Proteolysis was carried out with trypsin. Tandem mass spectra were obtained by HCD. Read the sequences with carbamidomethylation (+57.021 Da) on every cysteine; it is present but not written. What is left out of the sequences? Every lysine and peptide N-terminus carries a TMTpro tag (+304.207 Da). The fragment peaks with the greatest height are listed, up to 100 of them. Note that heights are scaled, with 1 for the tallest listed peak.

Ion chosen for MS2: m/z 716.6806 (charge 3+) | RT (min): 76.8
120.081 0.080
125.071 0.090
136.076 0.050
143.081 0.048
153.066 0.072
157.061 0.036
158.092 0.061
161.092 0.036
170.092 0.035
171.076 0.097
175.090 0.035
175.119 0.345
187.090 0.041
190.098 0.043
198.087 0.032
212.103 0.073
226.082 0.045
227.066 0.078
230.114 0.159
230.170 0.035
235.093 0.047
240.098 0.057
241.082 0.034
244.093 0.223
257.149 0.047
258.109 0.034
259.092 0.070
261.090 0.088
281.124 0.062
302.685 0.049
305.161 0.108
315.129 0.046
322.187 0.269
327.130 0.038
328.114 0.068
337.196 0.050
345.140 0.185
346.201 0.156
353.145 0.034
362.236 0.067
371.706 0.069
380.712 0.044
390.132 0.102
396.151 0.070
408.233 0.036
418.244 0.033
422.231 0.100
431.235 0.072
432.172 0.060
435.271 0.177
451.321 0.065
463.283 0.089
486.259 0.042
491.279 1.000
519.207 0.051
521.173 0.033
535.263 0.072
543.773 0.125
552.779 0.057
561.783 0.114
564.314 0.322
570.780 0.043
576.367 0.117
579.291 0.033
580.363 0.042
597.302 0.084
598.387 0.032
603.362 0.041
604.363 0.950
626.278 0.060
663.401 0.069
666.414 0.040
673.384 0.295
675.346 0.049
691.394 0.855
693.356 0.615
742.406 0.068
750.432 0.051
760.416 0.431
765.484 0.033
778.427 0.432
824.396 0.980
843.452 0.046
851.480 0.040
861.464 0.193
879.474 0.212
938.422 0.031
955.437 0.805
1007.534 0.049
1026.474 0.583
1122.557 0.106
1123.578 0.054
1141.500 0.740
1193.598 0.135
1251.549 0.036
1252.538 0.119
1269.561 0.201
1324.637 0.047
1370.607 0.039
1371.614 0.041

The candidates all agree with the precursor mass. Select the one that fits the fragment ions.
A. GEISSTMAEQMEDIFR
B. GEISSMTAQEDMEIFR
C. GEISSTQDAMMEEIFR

C: GEISSTQDAMMEEIFR. Ion matches (b and y): 12 for A, 10 for B and 21 for C.

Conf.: confident, 99%
Matched peaks:
m/z 120.081: Imm-F
m/z 158.092: y_1-17
m/z 175.119: y_1
m/z 212.103: internal TQ-18
m/z 230.114: internal TQ
m/z 241.082: internal EE-18
m/z 244.093: internal QD
m/z 259.092: internal EE
m/z 261.090: internal ME
m/z 305.161: y_2-17
m/z 315.129: internal QDA
m/z 322.187: y_2
m/z 327.130: internal TQD-18
m/z 345.140: internal TQD
m/z 362.236: b_1
m/z 390.132: internal MEE
m/z 418.244: y_3-17
m/z 432.172: internal STQD
m/z 435.271: y_3
m/z 463.283: a_2
m/z 491.279: b_2
m/z 521.173: internal MMEE
m/z 564.314: y_4
m/z 576.367: a_3
m/z 604.363: b_3
m/z 626.278: y_10-18^2+
m/z 663.401: a_4
m/z 673.384: b_4-18
m/z 675.346: y_5-18
m/z 691.394: b_4
m/z 693.356: y_5
m/z 750.432: a_5
m/z 760.416: b_5-18
m/z 778.427: b_5
m/z 824.396: y_6
m/z 851.480: a_6
m/z 861.464: b_6-18
m/z 879.474: b_6
m/z 955.437: y_7
m/z 1007.534: b_7
m/z 1026.474: y_8
m/z 1122.557: b_8
m/z 1141.500: y_9
m/z 1193.598: b_9
m/z 1251.549: y_10-18
m/z 1252.538: y_10-17
m/z 1269.561: y_10
m/z 1324.637: b_10
m/z 1370.607: y_11
m/z 1371.614: y_11 M+1